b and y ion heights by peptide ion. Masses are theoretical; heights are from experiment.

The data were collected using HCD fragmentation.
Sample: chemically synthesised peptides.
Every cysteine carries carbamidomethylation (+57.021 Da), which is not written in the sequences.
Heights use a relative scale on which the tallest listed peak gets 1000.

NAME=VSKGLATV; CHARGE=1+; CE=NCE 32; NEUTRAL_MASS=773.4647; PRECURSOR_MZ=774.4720
idx & mz & rel. int. & ion \\
1 & 187.108 & 80 & b2 \\
2 & 219.134 & 170 & y2 \\
3 & 290.171 & 70 & y3 \\
4 & 315.203 & 280 & b3 \\
5 & 372.224 & 670 & b4 \\
6 & 460.277 & 40 & y5 \\
7 & 485.308 & 810 & b5 \\
8 & 556.345 & 1000 & b6 \\
9 & 588.372 & 840 & y6 \\
10 & 657.393 & 630 & b7 \\
11 & 675.404 & 460 & y7 \\

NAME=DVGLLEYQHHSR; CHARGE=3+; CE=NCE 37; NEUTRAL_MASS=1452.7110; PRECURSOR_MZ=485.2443
idx & mz & rel. int. & ion \\
1 & 175.119 & 1000 & y1 \\
2 & 200.109 & 10 & y3++ \\
3 & 215.103 & 420 & b2 \\
4 & 262.151 & 360 & y2 \\
5 & 268.638 & 90 & y4++ \\
6 & 272.124 & 280 & b3 \\
7 & 332.667 & 20 & y5++ \\
8 & 399.210 & 570 & y3 \\
9 & 414.199 & 250 & y6++ \\
10 & 478.720 & 220 & y7++ \\
11 & 535.262 & 350 & y8++ \\
12 & 536.269 & 650 & y4 \\
13 & 591.804 & 40 & y9++ \\
14 & 620.315 & 130 & y10++ \\
15 & 664.327 & 350 & y5 \\
16 & 827.391 & 480 & y6 \\
17 & 956.433 & 380 & y7 \\
18 & 1069.517 & 150 & y8 \\

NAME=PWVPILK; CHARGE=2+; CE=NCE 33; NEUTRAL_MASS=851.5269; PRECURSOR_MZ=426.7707
idx & mz & rel. int. & ion \\
1 & 147.113 & 560 & y1 \\
2 & 260.197 & 340 & y2 \\
3 & 284.139 & 820 & b2 \\
4 & 383.208 & 400 & b3 \\
5 & 470.334 & 1000 & y4 \\
6 & 480.261 & 190 & b4 \\
7 & 569.402 & 420 & y5 \\
8 & 755.481 & 480 & y6 \\

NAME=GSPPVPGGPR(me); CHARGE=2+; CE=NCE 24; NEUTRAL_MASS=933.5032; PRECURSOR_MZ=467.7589
idx & mz & rel. int. & ion \\
1 & 347.206 & 10 & y7++ \\
2 & 395.732 & 1000 & y8++ \\
3 & 438.235 & 20 & b5 \\
4 & 497.283 & 90 & y5 \\
5 & 693.404 & 90 & y7 \\
6 & 790.457 & 20 & y8 \\

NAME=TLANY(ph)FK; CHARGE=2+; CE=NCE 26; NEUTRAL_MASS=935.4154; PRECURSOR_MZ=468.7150
idx & mz & rel. int. & ion \\
1 & 215.139 & 270 & b2 \\
2 & 286.176 & 20 & b3 \\
3 & 294.181 & 20 & y2 \\
4 & 361.649 & 10 & y5++ \\
5 & 418.191 & 40 & y6++ \\
6 & 537.211 & 40 & y3 \\
7 & 651.254 & 150 & y4 \\
8 & 722.291 & 1000 & y5 \\
9 & 835.375 & 40 & y6 \\

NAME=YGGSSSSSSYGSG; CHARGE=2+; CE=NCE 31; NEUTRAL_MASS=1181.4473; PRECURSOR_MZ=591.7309
idx & mz & rel. int. & ion \\
1 & 163.071 & 1000 & y2 \\
2 & 220.093 & 480 & y3 \\
3 & 221.092 & 470 & b2 \\
4 & 278.114 & 150 & b3 \\
5 & 365.146 & 310 & b4 \\
6 & 383.156 & 230 & y4 \\
7 & 452.178 & 160 & b5 \\
8 & 539.210 & 130 & b6 \\
9 & 626.242 & 100 & b7 \\
10 & 800.306 & 220 & b9 \\

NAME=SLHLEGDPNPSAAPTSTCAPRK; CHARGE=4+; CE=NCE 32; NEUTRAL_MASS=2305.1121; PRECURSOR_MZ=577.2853
idx & mz & rel. int. & ion \\
1 & 147.113 & 80 & y1 \\
2 & 201.123 & 30 & b2 \\
3 & 316.171 & 60 & y5++ \\
4 & 338.182 & 330 & b3 \\
5 & 339.843 & 20 & y9+++ \\
6 & 366.695 & 40 & y6++ \\
7 & 376.682 & 70 & b7++ \\
8 & 400.267 & 130 & y3 \\
9 & 410.211 & 60 & y7++ \\
10 & 425.209 & 60 & b8++ \\
11 & 448.563 & 330 & y13+++ \\
12 & 451.266 & 180 & b4 \\
13 & 460.735 & 40 & y8++ \\
14 & 471.304 & 120 & y4 \\
15 & 482.230 & 50 & b9++ \\
16 & 509.261 & 720 & y9++ \\
17 & 518.928 & 20 & y15+++ \\
18 & 544.779 & 180 & y10++ \\
19 & 557.270 & 20 & y16+++ \\
20 & 580.309 & 290 & b5 \\
21 & 623.814 & 200 & y12++ \\
22 & 631.334 & 220 & y5 \\
23 & 637.330 & 90 & b6 \\
24 & 672.340 & 620 & y13++ \\
25 & 729.362 & 30 & y14++ \\
26 & 752.357 & 1000 & b7 \\
27 & 819.414 & 150 & y7 \\
28 & 849.410 & 100 & b8 \\
29 & 918.415 & 70 & b18++ \\
30 & 920.462 & 110 & y8 \\
31 & 963.453 & 200 & b9 \\
32 & 1017.515 & 620 & y9 \\
33 & 1088.552 & 80 & y10 \\
34 & 1159.589 & 70 & y11 \\
35 & 1246.621 & 40 & y12 \\